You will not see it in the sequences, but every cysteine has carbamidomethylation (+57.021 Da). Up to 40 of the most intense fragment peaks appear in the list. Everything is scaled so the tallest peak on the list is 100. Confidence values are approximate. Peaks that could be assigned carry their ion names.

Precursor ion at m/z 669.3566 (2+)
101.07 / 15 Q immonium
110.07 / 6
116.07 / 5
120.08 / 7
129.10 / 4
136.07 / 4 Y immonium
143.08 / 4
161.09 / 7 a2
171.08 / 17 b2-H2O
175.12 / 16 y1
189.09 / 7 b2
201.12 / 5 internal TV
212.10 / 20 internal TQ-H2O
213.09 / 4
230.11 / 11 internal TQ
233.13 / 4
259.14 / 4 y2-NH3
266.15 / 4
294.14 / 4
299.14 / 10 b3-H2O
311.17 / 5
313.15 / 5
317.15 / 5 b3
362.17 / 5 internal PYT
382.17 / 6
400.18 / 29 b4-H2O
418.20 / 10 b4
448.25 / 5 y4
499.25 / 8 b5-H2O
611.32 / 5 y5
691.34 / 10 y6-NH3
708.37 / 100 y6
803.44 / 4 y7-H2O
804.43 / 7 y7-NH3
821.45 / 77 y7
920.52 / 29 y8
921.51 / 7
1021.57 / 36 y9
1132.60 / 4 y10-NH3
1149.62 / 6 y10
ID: STQTVLPYTATR
Assignment confidence: firm
Mods: none
Formula: C58H96N16O20
Monoisotopic mass: 1336.6987 Da
Precursor mass error: -0.0 ppm
Backbone bonds with an ion: 8 of 11
Neutral mass: 1336.699 Da
Order taken from the database: S1-T2, T9-T11

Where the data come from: Conditions of this sample: run type: standard. Fragmentation was done with HCD. Origin: chemical peptide synthesis.